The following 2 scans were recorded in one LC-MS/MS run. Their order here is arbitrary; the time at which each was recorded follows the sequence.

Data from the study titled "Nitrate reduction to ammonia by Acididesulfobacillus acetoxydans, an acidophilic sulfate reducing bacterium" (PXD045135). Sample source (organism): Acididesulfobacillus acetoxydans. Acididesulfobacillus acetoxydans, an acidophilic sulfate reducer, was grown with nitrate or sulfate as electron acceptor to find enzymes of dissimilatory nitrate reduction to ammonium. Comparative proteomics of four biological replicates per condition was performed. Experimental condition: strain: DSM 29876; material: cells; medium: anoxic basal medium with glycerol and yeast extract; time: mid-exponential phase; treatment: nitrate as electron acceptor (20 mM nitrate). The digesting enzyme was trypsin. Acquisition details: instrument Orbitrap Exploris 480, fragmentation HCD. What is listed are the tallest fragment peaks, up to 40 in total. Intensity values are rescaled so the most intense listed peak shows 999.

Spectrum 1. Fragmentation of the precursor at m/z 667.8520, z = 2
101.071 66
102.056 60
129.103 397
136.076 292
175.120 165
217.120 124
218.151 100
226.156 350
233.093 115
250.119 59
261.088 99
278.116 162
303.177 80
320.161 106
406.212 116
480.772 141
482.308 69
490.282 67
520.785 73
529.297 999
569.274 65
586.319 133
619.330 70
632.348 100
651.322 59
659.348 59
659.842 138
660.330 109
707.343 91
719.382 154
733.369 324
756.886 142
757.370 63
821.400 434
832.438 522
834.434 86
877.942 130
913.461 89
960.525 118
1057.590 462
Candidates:
1. YNPKVNEMLAR | 99%
Assigned peaks: E immonium 102.056, Y immonium 136.076, y1 175.120, PK internal 226.156, a2 250.119, b2-NH3 261.088, b2 278.116, y8²⁺ 480.772, y4 490.282, y9-NH3²⁺ 520.785, y9²⁺ 529.297, y10²⁺ 586.319, y5 619.330, y6 733.369, y7 832.438, y8 960.525, y9 1057.590
Retention time: 15.1 min

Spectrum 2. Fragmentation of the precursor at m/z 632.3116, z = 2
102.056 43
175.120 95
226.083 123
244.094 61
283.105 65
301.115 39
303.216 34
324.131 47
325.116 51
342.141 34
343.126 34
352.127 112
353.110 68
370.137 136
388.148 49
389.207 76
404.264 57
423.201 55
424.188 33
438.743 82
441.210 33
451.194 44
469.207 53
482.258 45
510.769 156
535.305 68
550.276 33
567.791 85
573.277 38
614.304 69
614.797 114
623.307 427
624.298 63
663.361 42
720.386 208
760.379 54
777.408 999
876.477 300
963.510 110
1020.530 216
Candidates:
1. ENGSVGGQMTKR | 99%
Assigned peaks: a1 102.056, y1 175.120, b2-H2O 226.083, b2 244.094, b3-H2O 283.105, b3 301.115, y2 303.216, b4-H2O 370.137, b4 388.148, y7²⁺ 389.207, y3 404.264, y8²⁺ 438.743, b5-H2O 469.207, y9²⁺ 482.258, y10²⁺ 510.769, y4 535.305, y11²⁺ 567.791, precursor-H2O²⁺ 623.307, y5 663.361, y6 720.386, y7-NH3 760.379, y7 777.408, y8 876.477, y9 963.510, y10 1020.530
Retention time: 5.3 min